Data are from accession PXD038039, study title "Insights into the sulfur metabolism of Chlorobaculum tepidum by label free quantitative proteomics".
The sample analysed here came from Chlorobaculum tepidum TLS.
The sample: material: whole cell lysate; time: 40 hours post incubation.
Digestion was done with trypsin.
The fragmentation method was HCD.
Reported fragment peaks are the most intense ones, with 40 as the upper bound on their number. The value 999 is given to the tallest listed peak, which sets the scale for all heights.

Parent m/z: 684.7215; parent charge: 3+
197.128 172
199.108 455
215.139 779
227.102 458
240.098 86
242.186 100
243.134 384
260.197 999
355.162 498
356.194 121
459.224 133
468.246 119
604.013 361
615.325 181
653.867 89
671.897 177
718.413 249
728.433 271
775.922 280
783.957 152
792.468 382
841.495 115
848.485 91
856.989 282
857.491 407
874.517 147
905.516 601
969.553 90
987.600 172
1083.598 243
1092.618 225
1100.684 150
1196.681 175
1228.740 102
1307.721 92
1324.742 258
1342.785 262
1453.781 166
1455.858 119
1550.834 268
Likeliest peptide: IEPEQLNQLLRPVFDLK (99%)
Error: +0.6 ppm | Share of listed intensity explained: 77% | Organism: Chlorobaculum tepidum | Neutral mass: 2051.143 Da
Fragment matches:
197.128 172 int(PV)
199.108 455 int(EP-CO)
215.139 779 a2+
227.102 458 int(EP)
240.098 86 none
242.186 100 y2-H2O+
243.134 384 b2+
260.197 999 y2+
355.162 498 int(PEQ)
356.194 121 int(QLN)
459.224 133 int(PVFD)
468.246 119 int(PEQL)
604.013 361 y15+++
615.325 181 none
653.867 89 none
671.897 177 y11++
718.413 249 y6+
728.433 271 y12++
775.922 280 none
783.957 152 y13-NH3++
792.468 382 y13++
841.495 115 none
848.485 91 none
856.989 282 y14++
857.491 407 y7-NH3+
874.517 147 y7+
905.516 601 y15++
969.553 90 none
987.600 172 y8+
1083.598 243 none
1092.618 225 none
1100.684 150 y9+
1196.681 175 none
1228.740 102 y10+
1307.721 92 none
1324.742 258 none
1342.785 262 y11+
1453.781 166 none
1455.858 119 y12+
1550.834 268 none